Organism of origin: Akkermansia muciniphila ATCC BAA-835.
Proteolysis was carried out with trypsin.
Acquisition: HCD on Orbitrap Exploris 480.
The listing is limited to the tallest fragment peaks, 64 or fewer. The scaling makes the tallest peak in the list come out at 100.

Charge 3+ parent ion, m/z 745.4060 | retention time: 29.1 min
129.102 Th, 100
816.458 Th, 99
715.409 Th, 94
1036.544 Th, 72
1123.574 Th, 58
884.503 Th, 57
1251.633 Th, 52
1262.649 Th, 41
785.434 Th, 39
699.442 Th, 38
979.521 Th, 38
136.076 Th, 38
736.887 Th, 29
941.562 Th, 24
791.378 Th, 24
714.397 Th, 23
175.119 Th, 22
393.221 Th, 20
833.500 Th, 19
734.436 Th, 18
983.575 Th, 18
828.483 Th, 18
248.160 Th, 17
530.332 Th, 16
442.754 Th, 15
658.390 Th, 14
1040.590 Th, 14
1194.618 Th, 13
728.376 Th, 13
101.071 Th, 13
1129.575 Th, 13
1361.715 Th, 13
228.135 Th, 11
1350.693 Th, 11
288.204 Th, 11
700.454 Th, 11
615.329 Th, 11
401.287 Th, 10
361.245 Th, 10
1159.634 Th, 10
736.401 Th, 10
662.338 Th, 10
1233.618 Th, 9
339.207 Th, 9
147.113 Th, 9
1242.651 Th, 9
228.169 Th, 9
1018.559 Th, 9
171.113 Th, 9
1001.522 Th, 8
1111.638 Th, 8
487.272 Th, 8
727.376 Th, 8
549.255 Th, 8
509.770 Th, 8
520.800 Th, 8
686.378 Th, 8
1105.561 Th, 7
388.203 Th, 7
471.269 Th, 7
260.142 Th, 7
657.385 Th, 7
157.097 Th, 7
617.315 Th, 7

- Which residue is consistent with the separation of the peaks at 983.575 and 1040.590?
  Gap: 57.015 | Match: glycine (G) | Residue mass: 57.021

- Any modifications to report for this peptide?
  No reportable modification.

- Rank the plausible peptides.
  MKQVQVAVVGASGYTGQELLR
ID confidence: 0.99
Alternative assignments: n/a

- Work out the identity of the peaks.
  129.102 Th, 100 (internal VG-CO)
816.458 Th, 99 (y7)
715.409 Th, 94 (y6)
1036.544 Th, 72 (y9)
1123.574 Th, 58 (y10)
884.503 Th, 57 (b8)
1251.633 Th, 52 (y12)
1262.649 Th, 41 (?)
785.434 Th, 39 (b7)
699.442 Th, 38 (?)
979.521 Th, 38 (y8)
136.076 Th, 38 (Imm-Y)
736.887 Th, 29 (?)
941.562 Th, 24 (?)
791.378 Th, 24 (?)
714.397 Th, 23 (b6)
175.119 Th, 22 (y1)
393.221 Th, 20 (b7(2+))
833.500 Th, 19 (?)
734.436 Th, 18 (?)
983.575 Th, 18 (b9)
828.483 Th, 18 (?)
248.160 Th, 17 (?)
530.332 Th, 16 (y4)
442.754 Th, 15 (b8(2+))
658.390 Th, 14 (y5)
1040.590 Th, 14 (b10)
1194.618 Th, 13 (y11)
728.376 Th, 13 (?)
101.071 Th, 13 (Imm-Q)
1129.575 Th, 13 (?)
1361.715 Th, 13 (?)
228.135 Th, 11 (internal QV)
1350.693 Th, 11 (y13)
288.204 Th, 11 (y2)
700.454 Th, 11 (?)
615.329 Th, 11 (b5)
401.287 Th, 10 (y3)
361.245 Th, 10 (?)
1159.634 Th, 10 (?)
736.401 Th, 10 (?)
662.338 Th, 10 (?)
1233.618 Th, 9 (y12-H2O)
339.207 Th, 9 (?)
147.113 Th, 9 (?)
1242.651 Th, 9 (?)
228.169 Th, 9 (?)
1018.559 Th, 9 (?)
171.113 Th, 9 (internal VA)
1001.522 Th, 8 (?)
1111.638 Th, 8 (b11)
487.272 Th, 8 (b4)
727.376 Th, 8 (?)
549.255 Th, 8 (?)
509.770 Th, 8 (y9-H2O(2+))
520.800 Th, 8 (b10(2+))
686.378 Th, 8 (?)
1105.561 Th, 7 (y10-H2O)
388.203 Th, 7 (b3)
471.269 Th, 7 (?)
260.142 Th, 7 (b2)
657.385 Th, 7 (?)
157.097 Th, 7 (internal VG)
617.315 Th, 7 (y12-H2O(2+))
Likely also present: KVCSMLEPLQITK, 2+, precursor 745.41. Ions: 147.113 [y1] | 228.169 [b2] | 248.160 [y2] | 361.245 [y3] | 549.255 [b5] | 662.338 [b6] | 699.442 [y6] | 791.378 [b7] | 828.483 [y7] | 941.562 [y8] | 1001.522 [b9] | 1129.575 [b10] | 1159.634 [y10] | 1242.651 [b11] | 1262.649 [y11] | 1361.715 [y12]